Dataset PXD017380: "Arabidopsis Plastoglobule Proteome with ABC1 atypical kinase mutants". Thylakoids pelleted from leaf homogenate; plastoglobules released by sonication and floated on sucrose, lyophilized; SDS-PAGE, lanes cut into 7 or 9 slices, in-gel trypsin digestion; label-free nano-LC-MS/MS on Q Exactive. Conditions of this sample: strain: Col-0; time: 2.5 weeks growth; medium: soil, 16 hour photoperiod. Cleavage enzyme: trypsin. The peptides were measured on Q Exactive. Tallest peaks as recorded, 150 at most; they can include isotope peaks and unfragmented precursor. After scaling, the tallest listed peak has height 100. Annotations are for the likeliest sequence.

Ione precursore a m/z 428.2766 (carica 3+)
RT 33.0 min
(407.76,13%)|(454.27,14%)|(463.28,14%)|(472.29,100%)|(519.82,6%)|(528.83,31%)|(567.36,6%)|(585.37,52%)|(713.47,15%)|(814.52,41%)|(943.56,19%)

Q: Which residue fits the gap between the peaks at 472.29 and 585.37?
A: Difference 113.08, in line with leucine or isoleucine (L/I) (residue mass 113.08).

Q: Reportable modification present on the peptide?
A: No, nothing to report.

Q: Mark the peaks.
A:
y4	472.29
y5	585.37
y6	713.47
y7	814.52
y7 2+	407.76
y8	943.56
y9 2+	528.83
y5-H2O	567.36
y8-H2O 2+	463.28
y9-H2O 2+	519.82

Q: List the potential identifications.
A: LLLETKIPSIR (near certain)

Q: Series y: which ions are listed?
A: y4, y5, y6, y7, y8 and y9.

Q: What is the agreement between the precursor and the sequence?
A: Referenced to the computed m/z of 428.2746, the error is +4.6 ppm.

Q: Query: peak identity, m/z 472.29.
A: The ion observed at m/z 472.29 is y4. It represents the last 4 residues (PSIR), charge 1+.

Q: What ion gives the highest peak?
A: The peak at m/z 472.29 is assigned to y4, which represents the last 4 residues (PSIR), charge 1+.